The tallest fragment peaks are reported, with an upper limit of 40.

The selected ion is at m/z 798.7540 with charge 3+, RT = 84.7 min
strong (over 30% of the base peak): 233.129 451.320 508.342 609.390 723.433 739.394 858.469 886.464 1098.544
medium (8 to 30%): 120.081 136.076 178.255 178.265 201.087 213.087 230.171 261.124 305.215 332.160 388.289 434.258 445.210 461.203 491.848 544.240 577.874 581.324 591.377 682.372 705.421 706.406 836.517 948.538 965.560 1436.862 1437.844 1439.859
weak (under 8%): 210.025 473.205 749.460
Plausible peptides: {"[TMTpro]-EFTGFPDPYAELNTGK[TMTpro]": "high, 99%"}
Mods: a TMTpro tag on the N-terminus and a TMTpro tag on K16; Formula: C98[13C]14H166N20[15N]4O33; Calculated mass: 2393.2400 Da; Precursor error: +0.1 ppm; Protein's organism: Mus musculus; Precursor neutral mass: 2393.240 Da; Stretches of unproven order: P6-D7, P8-A10
Ion assignments: b5 = 886.46, b7 = 1098.54, y2 = 508.34, b4 = 739.39, y4 = 723.43, y1 = 451.32, y3 = 609.39, int(PY-CO) = 233.13, a5 = 858.47, imm F = 120.08, int(PD) = 213.09, int(PYA) = 332.16, int(PY) = 261.12, b1 = 434.26, y4-NH3 = 706.41, whole tag = 305.22, int(PYAE) = 461.20, b2 = 581.32, b3 = 682.37, y5 = 836.52, y4-H2O = 705.42, int(AE) = 201.09, y6-NH3 = 948.54, imm Y = 136.08, y6 = 965.56, y3-H2O = 591.38, int(PDPYA) = 544.24, int(PDPY) = 473.21

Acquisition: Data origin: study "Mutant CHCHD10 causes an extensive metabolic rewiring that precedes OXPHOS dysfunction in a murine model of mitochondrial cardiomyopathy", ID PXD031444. Sample species: Mus musculus. Sample details: material: heart. Digest: trypsin. The spectra come from Orbitrap Fusion Lumos, and fragmentation was by HCD.